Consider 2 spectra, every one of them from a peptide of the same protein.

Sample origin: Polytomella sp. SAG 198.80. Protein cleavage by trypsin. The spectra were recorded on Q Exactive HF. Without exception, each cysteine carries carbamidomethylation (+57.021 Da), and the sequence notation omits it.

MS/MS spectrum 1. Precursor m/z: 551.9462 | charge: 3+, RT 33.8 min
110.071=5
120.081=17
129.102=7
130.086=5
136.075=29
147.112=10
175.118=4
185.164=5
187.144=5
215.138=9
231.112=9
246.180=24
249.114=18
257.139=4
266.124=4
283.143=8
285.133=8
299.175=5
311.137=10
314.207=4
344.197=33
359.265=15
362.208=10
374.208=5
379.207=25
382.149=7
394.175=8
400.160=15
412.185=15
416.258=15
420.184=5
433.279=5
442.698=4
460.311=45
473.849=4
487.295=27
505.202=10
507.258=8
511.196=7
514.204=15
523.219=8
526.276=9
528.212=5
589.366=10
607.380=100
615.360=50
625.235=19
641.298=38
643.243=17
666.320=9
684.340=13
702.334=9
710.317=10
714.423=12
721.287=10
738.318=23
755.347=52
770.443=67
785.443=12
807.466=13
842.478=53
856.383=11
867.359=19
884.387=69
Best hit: LQHFDNEYFTLVK 99%
Marked peaks: y5 = 607.380 | b7 = 884.387 | y6 = 770.443 | b6 = 755.347 | y4 = 460.311 | b5 = 641.298 | FTL-H2O internal = 344.197 | imm Y = 136.075 | b3 = 379.207 | y2 = 246.180 | b6-NH3 = 738.318 | b7-NH3 = 867.359 | imm F = 120.081 | y3 = 359.265 | YFT internal = 412.185 | HFDN internal = 514.204 | HFD internal = 400.160 | y1 = 147.112 | FTL internal = 362.208 | y5-H2O = 589.366 | YF internal = 311.137 | TL internal = 215.138 | b4 = 526.276 | YF-CO internal = 283.143 | YFT-H2O internal = 394.175 | HF internal = 285.133 | y1-H2O = 129.102 | imm H = 110.071 | TL-CO internal = 187.144 | y1-NH3 = 130.086 | HF-CO internal = 257.139 | b7(2+) = 442.698 | TLV internal = 314.207 | QH internal = 266.124

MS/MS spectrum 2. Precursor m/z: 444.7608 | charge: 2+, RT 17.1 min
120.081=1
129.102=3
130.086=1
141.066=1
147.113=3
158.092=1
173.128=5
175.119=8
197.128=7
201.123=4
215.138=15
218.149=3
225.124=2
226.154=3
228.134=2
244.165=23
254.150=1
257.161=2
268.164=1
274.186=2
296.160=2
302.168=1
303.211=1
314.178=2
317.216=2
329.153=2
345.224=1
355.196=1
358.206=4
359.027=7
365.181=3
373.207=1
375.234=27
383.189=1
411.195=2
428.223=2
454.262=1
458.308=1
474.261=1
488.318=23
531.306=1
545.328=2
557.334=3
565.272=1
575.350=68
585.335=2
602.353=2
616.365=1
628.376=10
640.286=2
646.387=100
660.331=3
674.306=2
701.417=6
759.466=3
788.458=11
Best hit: ELASITVR 99%
Marked peaks: y6 = 646.387 | y5 = 575.350 | y3 = 375.234 | y4 = 488.318 | a2 = 215.138 | y6-H2O = 628.376 | y1 = 175.119 | SI-CO internal = 173.128 | y3-NH3 = 358.206 | SI internal = 201.123 | y7 = 759.466 | y5-H2O = 557.334 | b2-H2O = 225.124 | y2 = 274.186 | b3-H2O = 296.160 | y2-NH3 = 257.161 | y1-NH3 = 158.092 | b4-H2O = 383.189 | SIT internal = 302.168 | ASIT internal = 373.207

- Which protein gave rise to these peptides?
  Eukaryotic translation initiation factor 3 subunit I (PPAR00522_LOCUS12993, A0A7S0V0Y0, Polytomella parva).

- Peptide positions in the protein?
  ELASITVR (86-93), LQHFDNEYFTLVK (319-331).

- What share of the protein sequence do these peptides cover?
  Coverage 6% (21/333 residues).